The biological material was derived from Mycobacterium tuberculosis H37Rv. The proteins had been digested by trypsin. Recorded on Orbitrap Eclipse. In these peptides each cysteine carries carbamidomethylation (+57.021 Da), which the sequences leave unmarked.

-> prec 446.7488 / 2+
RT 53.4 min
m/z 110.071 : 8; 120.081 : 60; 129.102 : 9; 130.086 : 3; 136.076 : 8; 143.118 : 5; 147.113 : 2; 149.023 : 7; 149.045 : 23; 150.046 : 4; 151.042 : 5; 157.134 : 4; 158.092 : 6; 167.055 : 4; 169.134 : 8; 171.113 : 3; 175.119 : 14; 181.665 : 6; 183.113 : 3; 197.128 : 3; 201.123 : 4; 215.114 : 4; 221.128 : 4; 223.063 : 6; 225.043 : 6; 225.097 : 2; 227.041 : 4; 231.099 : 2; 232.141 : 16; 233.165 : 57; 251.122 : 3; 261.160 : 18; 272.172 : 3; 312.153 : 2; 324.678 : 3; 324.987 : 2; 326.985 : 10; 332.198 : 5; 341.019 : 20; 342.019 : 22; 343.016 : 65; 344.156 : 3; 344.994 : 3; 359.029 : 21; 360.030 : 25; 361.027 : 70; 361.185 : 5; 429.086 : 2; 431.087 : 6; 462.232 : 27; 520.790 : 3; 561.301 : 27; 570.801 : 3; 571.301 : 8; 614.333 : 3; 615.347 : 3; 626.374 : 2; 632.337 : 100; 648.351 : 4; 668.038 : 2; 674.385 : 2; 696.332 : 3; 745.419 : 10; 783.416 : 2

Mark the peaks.
175.119 y1, 232.141 y2, 361.185 y3, 462.232 y4, 561.301 y5, 632.337 y6, 745.419 y7, 261.160 b2, 332.198 b3, 158.092 y1-NH3, 215.114 y2-NH3, 344.156 y3-NH3, 614.333 y6-H2O, 233.165 a2, 143.118 int. AV-CO, 171.113 int. AV, 183.113 int. VT-H2O, 201.123 int. VT, 231.099 int. TE, 120.081 F immonium

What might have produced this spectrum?
FLAVTEGR (0.99)

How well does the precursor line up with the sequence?
theoretical_mz=446.7480; error=+1.8 ppm.

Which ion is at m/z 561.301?
What appears at m/z 561.301 is y5, namely the last 5 residues (VTEGR), charge 1+.